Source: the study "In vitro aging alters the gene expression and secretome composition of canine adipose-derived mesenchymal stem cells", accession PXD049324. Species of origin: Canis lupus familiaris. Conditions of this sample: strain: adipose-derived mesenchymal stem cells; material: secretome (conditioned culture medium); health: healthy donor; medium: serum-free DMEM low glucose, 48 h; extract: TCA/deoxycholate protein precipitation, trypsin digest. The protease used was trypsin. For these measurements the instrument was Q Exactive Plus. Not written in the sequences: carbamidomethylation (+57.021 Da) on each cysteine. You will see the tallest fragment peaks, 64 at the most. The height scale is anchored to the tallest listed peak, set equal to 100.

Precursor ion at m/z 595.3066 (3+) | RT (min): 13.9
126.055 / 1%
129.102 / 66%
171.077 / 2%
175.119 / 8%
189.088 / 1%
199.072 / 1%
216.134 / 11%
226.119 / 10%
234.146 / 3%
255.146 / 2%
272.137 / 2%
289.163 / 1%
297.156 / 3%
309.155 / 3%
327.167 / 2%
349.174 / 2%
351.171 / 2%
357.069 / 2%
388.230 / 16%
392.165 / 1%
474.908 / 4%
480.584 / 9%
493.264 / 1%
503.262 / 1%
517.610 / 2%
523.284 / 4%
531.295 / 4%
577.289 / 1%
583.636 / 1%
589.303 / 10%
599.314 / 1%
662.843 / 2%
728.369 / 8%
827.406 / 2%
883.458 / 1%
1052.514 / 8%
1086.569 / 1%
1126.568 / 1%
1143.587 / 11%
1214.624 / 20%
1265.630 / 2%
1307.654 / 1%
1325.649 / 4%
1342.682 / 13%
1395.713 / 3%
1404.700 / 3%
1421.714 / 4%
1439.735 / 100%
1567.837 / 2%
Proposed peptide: ESKPQAGTTRPQDVNR
Confidence: 99%
Other possibilities: none
Elemental formula: C72H122N26O27; Precursor mass error: +0.4 ppm; Intensity explained: 68%; Cleavages seen: 12 of 15; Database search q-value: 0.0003; Taxon: Canis lupus; Precursor neutral mass: 1782.898 Da
Peaks accounted for: {"y13": 1439.735, "y11": 1214.624, "y3": 388.230, "y12": 1342.682, "internal SK": 216.134, "y10": 1143.587, "internal PQ": 226.119, "precursor-H2O³⁺": 589.303, "y13³⁺": 480.584, "y1": 175.119, "y6": 728.369, "y14³⁺": 523.284, "y12-NH3": 1325.649, "y13-H2O": 1421.714, "internal PQA": 297.156, "y14": 1567.837, "b3-H2O": 327.167, "y2-NH3": 272.137, "y12-H2O²⁺": 662.843, "b2-H2O": 199.072, "a2": 189.088, "y10-NH3": 1126.568, "y2": 289.163, "y8²⁺": 493.264, "y9": 1086.569, "y4": 503.262}